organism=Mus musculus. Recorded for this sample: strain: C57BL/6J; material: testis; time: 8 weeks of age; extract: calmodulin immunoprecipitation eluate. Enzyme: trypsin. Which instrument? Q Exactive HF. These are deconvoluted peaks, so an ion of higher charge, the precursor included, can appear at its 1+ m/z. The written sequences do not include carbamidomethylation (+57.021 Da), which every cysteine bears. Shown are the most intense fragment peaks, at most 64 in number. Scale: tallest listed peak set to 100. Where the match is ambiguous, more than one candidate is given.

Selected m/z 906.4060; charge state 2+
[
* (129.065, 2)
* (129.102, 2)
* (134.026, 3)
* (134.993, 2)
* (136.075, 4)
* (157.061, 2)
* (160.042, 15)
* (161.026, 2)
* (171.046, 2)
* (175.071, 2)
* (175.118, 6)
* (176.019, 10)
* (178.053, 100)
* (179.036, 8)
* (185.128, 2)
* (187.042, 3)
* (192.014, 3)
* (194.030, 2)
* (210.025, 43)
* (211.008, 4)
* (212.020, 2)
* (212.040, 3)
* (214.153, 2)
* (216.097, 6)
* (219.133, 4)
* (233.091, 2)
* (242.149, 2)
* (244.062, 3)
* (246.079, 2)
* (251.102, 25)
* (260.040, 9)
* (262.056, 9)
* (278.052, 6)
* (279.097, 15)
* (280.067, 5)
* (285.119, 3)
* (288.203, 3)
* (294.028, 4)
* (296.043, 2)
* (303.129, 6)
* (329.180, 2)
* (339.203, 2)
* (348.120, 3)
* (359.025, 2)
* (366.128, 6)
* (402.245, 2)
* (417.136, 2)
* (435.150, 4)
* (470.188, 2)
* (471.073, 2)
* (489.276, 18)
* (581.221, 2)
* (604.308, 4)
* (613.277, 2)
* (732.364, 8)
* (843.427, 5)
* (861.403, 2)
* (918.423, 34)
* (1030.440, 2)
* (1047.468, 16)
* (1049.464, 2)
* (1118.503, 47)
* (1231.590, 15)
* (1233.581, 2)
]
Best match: DYSSQIAEGEQDSNLR
Posterior probability: 99%
Calculated mass: 1810.7969 Da | Precursor mass error: +0.3 ppm | Bonds covered: 13 of 15 | Organism: Mus musculus | Order not fixed by the main ion series: D1-Y2, S4-Q5
Interpreted peaks: 136.075 (Y immonium), 157.061 (internal-SS-H2O), 175.071 (internal-SS), 175.118 (y1+), 185.128 (internal-IA), 214.153 (internal-QI-CO), 216.097 (internal-SQ), 242.149 (internal-QI), 251.102 (a2+), 279.097 (b2+), 285.119 (internal-SSQ-H2O), 288.203 (y2+), 303.129 (internal-SSQ), 329.180 (internal-SQI), 348.120 (b3-H2O+), 366.128 (b3+), 402.245 (y3+), 435.150 (b4-H2O+), 489.276 (y4+), 581.221 (b5+), 604.308 (y5+), 732.364 (y6+), 861.403 (y7+), 918.423 (y8+), 1030.440 (y9-NH3+), 1047.468 (y9+), 1118.503 (y10+), 1231.590 (y11+)